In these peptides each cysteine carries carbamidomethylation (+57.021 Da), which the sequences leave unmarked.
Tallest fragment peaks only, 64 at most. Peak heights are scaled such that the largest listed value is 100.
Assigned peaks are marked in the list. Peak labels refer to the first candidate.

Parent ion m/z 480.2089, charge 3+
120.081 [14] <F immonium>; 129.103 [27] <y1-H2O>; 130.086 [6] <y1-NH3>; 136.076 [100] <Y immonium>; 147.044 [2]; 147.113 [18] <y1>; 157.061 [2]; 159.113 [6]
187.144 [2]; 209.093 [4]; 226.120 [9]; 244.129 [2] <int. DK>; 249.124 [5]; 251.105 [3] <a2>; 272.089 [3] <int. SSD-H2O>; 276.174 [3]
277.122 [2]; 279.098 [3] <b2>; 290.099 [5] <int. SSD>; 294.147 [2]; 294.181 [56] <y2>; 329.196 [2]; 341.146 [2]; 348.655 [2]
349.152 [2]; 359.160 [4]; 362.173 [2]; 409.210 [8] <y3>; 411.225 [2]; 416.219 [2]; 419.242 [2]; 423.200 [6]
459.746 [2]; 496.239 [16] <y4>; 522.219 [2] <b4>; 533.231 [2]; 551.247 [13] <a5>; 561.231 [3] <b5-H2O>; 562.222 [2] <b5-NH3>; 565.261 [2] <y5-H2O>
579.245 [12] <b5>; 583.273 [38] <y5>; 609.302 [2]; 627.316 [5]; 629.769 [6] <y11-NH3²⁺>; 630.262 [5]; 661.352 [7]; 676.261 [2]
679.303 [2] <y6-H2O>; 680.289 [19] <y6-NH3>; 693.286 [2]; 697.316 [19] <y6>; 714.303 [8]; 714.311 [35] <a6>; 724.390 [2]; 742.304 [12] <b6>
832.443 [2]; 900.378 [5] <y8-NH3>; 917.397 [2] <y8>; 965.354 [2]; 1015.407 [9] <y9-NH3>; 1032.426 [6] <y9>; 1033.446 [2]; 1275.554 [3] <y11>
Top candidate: YDKN(+0.98)GYNSSDFK
How sure: 99%
Modifications: deamidation on N4 | Elemental formula: C63H87N15O24 | Calculated monoisotopic mass: 1437.6048 Da | Share of listed intensity explained: 81% | Cleavages seen: 11 of 11 | Measured neutral mass: 1437.605 Da

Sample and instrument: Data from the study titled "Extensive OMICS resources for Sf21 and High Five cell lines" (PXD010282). Species in the dataset: Spodoptera frugiperda and Trichoplusia ni. Experimental condition: strain: High Five; material: cells; extract: tryptic peptides, high pH reversed-phase prefractionated; method: MaxQuant Andromeda peak list, HCD FTMS. Digestion of the proteins employed trypsin. Note that fragments of known charge are reported as if singly charged.